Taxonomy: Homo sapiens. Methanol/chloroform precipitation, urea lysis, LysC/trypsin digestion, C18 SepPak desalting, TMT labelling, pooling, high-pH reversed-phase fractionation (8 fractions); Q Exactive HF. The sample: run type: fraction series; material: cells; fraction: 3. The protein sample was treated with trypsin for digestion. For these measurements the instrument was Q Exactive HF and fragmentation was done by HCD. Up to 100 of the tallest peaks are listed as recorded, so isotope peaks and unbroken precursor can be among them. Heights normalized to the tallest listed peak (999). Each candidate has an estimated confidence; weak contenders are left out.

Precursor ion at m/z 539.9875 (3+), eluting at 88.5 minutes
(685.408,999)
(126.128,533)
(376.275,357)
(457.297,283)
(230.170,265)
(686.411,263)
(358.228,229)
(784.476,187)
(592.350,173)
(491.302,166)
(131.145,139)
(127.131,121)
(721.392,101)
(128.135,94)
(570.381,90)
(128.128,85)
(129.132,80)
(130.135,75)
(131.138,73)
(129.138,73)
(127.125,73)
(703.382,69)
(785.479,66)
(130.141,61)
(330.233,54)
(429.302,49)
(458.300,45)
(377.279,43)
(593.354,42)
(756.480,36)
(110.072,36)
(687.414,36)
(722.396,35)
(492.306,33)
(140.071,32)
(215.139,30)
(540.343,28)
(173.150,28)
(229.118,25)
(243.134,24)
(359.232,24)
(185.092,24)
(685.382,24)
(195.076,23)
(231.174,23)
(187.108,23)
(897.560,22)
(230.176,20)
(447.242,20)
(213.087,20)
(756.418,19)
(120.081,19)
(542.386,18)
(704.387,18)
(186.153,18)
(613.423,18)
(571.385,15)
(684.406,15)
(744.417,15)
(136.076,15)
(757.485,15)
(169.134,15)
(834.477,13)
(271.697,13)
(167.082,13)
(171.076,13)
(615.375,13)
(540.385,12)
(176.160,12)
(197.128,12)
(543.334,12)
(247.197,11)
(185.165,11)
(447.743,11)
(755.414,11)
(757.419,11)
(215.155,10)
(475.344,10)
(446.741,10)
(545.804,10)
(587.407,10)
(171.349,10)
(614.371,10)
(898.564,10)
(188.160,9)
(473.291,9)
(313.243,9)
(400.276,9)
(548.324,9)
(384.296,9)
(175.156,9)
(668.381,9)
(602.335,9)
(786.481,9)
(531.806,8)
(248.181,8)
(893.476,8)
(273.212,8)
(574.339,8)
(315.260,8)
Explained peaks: y1+ (376.275); y2+ (491.302); y3+ (592.350); y4+ (721.392); y5+ (834.477); b1+ (358.228); b2+ (457.297); b3+ (570.381); b4+ (685.408); b5+ (784.476); b6+ (897.560); y2-H2O+ (473.291); y3-H2O+ (574.339); y4-H2O+ (703.382); b4-NH3+ (668.381); a1+ (330.233); a2+ (429.302); a3+ (542.386); a5+ (756.480); internal LE-CO (215.139); internal ID (229.118); internal LE (243.134); intact tag (230.170); reporter ion (126.128); reporter ion (127.125); reporter ion (127.131); reporter ion (128.128); reporter ion (128.135); reporter ion (129.132); reporter ion (129.138); reporter ion (130.135); reporter ion (130.141); reporter ion (131.138); reporter ion (131.145); intact tag 13C (231.174); b1+ 13C (359.232); y1+ 13C (377.279); b2+ 13C (458.300); y2+ 13C (492.306); b3+ 13C (571.385); y3+ 13C (593.354); b4+ 13C (686.411); b4+ 13C2 (687.414); y4-H2O+ 13C (704.387); y4+ 13C (722.396); a5+ 13C (757.485); b5+ 13C (785.479); b5+ 13C2 (786.481); b6+ 13C (898.564)
Peptide: [+229.1629]-QVIDVLETDK[+229.1629] (prob. 99%)
Mods: a TMT 6/10/11-plex tag on the N-terminus and a TMT 6/10/11-plex tag on K10; Formula: C66[13C]8H126N14[15N]2O23; Calculated monoisotopic mass: 1616.9391 Da; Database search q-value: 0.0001; Protein match: Nucleobindin-2 (NUCB2, P80303); Organism: Homo sapiens